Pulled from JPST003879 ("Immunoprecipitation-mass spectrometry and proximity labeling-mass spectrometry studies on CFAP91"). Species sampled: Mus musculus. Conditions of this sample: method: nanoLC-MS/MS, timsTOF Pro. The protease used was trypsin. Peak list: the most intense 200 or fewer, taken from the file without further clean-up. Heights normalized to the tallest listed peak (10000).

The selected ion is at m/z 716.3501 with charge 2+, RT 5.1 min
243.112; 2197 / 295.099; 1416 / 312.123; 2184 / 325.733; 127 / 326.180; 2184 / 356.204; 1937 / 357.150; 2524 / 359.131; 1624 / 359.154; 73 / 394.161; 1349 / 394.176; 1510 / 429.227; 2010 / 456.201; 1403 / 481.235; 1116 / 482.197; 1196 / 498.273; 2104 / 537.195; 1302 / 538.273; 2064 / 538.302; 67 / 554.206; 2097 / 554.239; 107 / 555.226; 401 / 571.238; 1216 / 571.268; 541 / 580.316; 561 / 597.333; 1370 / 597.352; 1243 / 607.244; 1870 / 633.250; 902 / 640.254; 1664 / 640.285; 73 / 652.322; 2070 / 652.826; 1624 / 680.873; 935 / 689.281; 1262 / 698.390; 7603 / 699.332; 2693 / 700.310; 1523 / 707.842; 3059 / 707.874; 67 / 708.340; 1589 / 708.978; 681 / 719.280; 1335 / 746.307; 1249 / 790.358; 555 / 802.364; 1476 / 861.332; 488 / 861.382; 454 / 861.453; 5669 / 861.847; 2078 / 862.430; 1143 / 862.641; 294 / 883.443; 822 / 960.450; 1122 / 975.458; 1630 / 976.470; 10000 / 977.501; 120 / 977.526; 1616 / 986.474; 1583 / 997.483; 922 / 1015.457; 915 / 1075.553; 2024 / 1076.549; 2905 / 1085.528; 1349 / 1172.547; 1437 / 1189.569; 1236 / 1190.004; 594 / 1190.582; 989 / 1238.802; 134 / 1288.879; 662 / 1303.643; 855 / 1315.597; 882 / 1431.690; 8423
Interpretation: (cam)-ANNVDYTVHSVR
Certainty: high
Precursor error: -3.2 ppm
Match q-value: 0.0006
Precursor neutral mass: 1430.686 Da
Fragment assignments: y4 at 498.27 | y5 at 597.35 | y6 at 698.39 | y7 at 861.45 | y8 at 976.47 | y9 at 1075.55 | y9^2 at 538.27 | y10 at 1189.57 | y11 at 1303.64 | y11^2 at 652.32 | b2 at 243.11 | b3 at 357.15 | b5 at 571.24 | y5-NH3 at 580.32 | y10-NH3 at 1172.55 | precursor-NH3^2 at 707.84 | precursor at 1431.69 | y11^2+i at 652.83 | precursor-NH3^2+i at 708.34 | y10+i at 1190.58